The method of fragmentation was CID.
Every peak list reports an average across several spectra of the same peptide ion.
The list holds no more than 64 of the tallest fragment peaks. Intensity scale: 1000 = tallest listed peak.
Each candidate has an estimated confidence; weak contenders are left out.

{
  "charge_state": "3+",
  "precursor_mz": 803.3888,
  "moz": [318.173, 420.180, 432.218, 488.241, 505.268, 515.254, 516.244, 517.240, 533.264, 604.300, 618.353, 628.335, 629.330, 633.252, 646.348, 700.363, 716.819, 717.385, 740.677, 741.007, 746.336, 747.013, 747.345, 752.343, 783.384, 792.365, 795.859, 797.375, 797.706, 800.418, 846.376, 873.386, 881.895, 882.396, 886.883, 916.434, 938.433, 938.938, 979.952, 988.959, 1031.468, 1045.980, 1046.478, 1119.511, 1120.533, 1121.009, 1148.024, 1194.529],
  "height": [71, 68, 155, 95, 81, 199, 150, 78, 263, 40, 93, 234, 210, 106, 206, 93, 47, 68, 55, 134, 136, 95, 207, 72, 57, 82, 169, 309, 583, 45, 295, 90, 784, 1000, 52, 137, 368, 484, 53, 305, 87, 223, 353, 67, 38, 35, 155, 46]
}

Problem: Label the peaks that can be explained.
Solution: 633.252 [y5], 746.336 [y6], 916.434 [y8], 1031.468 [y9], 1194.529 [y10], 716.819 [y12++], 752.343 [y13++], 795.859 [y14++], 846.376 [y15++], 881.895 [y16++], 938.433 [y17++], 988.959 [y18++], 1045.980 [y19++], 1119.511 [y20++], 1148.024 [y21++], 318.173 [b3], 432.218 [b4], 533.264 [b5], 646.348 [b6], 717.385 [b7], 873.386 [y16-NH3++], 979.952 [y18-H2O++], 515.254 [b5-H2O], 628.335 [b6-H2O], 700.363 [b7-NH3], 800.418 [b8-H2O], 505.268 [a5], 618.353 [a6], 797.375 [precursor-H2O+++], 797.706 [precursor-NH3+++], 420.180 [GFNT internal], 882.396 [y16++ iso1], 938.938 [y17++ iso1], 1046.478 [y19++ iso1]

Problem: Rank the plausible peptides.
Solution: LGFNTIATSATHYN(+0.98)GILEYNAH - 99%